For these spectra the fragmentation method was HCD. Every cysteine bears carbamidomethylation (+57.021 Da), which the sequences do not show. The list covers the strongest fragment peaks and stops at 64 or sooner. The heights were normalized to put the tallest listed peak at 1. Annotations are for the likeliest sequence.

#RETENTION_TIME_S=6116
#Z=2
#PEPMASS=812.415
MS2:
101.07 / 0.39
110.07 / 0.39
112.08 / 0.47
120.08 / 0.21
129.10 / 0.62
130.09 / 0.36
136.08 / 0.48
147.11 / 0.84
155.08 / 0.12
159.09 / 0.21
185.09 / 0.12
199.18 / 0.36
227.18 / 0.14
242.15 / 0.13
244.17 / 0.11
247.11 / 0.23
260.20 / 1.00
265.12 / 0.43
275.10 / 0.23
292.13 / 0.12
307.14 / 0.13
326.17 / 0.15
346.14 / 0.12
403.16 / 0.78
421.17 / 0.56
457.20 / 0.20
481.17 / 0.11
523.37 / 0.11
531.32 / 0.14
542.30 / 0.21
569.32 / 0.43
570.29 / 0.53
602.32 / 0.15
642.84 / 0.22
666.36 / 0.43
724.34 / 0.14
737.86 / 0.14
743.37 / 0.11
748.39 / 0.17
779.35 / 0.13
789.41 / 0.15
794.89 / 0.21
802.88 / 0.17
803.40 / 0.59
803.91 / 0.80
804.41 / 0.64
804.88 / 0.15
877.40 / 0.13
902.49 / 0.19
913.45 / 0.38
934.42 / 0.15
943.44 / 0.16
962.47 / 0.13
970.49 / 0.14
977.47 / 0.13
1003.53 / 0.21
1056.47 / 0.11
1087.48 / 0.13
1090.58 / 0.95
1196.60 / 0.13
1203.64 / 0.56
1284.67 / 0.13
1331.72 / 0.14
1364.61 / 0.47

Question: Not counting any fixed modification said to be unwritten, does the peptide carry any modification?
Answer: No, there is none to report.

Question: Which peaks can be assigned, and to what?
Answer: 147.11 is y1, 260.20 is y2, 531.32 is y4, 789.41 is y6, 902.49 is y7, 1003.53 is y8, 1090.58 is y9, 1203.64 is y10, 602.32 is y10++, 1331.72 is y11, 666.36 is y11++, 421.17 is b3, 1364.61 is b11, 129.10 is y1-H2O, 130.09 is y1-NH3, 275.10 is b2-H2O, 403.16 is b3-H2O, 265.12 is a2, 803.40 is parent-H2O++, 803.91 is parent-NH3++, 242.15 is int(QL), 292.13 is int(YQ), 101.07 is imm. Q, 136.08 is imm. Y

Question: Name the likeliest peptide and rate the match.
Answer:
1. EYQLSTLEERDIK - confident

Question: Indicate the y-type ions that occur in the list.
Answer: y1, y2, y4, y6, y7, y8, y9, y10 and y11.

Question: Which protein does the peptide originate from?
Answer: Keratin, type I cytoskeletal 20 (KRT20, P35900), residues 383 to 395.